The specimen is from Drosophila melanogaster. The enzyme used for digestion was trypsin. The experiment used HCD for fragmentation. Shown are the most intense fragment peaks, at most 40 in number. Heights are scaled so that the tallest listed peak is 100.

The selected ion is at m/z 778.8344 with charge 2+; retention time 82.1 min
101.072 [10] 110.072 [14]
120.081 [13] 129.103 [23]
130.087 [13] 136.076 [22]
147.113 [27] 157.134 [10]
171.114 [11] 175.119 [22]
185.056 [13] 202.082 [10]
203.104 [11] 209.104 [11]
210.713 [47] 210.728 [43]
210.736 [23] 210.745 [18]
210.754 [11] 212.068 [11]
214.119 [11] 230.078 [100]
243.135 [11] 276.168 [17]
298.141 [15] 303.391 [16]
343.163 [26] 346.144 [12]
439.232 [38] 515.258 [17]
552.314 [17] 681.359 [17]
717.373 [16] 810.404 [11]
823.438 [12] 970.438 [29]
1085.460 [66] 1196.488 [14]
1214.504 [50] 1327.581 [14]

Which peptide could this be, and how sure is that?
DNLEDC[Carbamidomethyl]EEIYTR
Assignment confidence: firm, 99%
Not ruled out: nothing close

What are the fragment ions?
{"136.076": "immonium Y", "175.119": "y1+", "202.082": "a2+", "212.068": "b2-H2O+", "230.078": "b2+", "243.135": "int(LE)", "276.168": "y2+", "343.163": "b3+", "439.232": "y3+", "552.314": "y4+", "681.359": "y5+", "810.404": "y6+", "970.438": "y7+", "1085.460": "y8+", "1196.488": "y9-H2O+", "1214.504": "y9+", "1327.581": "y10+"}

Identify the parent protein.
Troponin C-akin-1 protein (Tina-1, Q9W0Y1), residues 89 to 100.

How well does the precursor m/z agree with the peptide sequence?
The mass error is +5.3 ppm, as the calculated m/z is 778.8303.

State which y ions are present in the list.
y1, y2, y3, y4, y5, y6, y7, y8, y9 and y10.

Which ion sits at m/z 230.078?
m/z 230.078 represents b2+, namely the first 2 residues (DN), charge 1+.